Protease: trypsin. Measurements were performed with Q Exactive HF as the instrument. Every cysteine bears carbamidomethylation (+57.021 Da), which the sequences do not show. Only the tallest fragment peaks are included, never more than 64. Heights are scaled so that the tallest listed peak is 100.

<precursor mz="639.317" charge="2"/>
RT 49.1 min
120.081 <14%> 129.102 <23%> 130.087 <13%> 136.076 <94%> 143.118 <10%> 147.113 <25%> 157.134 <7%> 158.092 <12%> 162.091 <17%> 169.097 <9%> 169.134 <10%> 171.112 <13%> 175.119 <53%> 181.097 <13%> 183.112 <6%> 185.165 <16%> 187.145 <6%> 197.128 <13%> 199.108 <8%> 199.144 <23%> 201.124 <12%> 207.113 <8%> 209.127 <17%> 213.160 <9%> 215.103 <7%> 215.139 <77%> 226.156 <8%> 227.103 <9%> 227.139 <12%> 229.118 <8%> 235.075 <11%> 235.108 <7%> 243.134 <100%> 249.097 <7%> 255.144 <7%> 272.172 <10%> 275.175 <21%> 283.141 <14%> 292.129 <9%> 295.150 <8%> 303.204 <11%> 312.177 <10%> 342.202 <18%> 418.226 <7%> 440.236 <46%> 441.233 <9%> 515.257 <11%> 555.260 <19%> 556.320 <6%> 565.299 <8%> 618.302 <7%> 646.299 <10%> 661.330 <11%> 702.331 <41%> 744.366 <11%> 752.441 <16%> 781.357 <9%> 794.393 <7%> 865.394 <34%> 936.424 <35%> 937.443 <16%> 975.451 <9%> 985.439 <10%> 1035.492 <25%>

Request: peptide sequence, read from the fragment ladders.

Since the precursor at m/z 639.317 has charge 2+, its neutral mass is 1276.619 Da.

y-ion ladder, read starting at the C-terminus, from H2O plus a proton (19.018):
y1 175.119: +156.101 = R
y2 312.177: +137.058 = H
y3 440.236: +128.059 = Q
y4 555.260: +115.024 = D
y5 702.331: +147.071 = F
y6 865.394: +163.063 = Y
y7 936.424: +71.030 = A
y8 1035.492: +99.068 = V
Subtracting the last y ion from MH+: 242.13 = maybe E + L/I, or K + N; order not shown

b ladder (N-terminus first), start = proton (1.007):
b2 243.134: +242.127 = maybe E + L/I, or K + N; order not shown
b3 342.202: +99.068 = V

What the steps support is <gap 242.127>VAYFDQHR; they leave the rest open.

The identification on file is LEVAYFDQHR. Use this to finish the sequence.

242.127 = LE (calculated 242.127)
Total: 1276.620 Da calculated, 1276.619 Da from the precursor.

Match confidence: 99%
Matched peaks:
| m/z | ion |
|---|---|
| 243.13 | b(2) |
| 136.08 | imm Y |
| 215.14 | a(2) |
| 175.12 | y(1) |
| 440.24 | y(3) |
| 702.33 | y(5) |
| 936.42 | y(7) |
| 865.39 | y(6) |
| 1035.49 | y(8) |
| 555.26 | y(4) |
| 342.20 | b(3) |
| 120.08 | imm F |
| 171.11 | int. VA |
| 201.12 | int. EV-CO |
| 158.09 | y(1)-NH3 |
| 312.18 | y(2) |
| 143.12 | int. VA-CO |
| 207.11 | int. AY-CO |
| 229.12 | int. EV |
| 295.15 | y(2)-NH3 |
| 235.11 | int. AY |
Further peaks fit a co-eluting peptide: RETQMYPEEPVNVAPR (3+, m/z 639.32): y(2) 272.17, b(4) 515.26, y(5) 556.32, b(5) 646.30, y(7) 752.44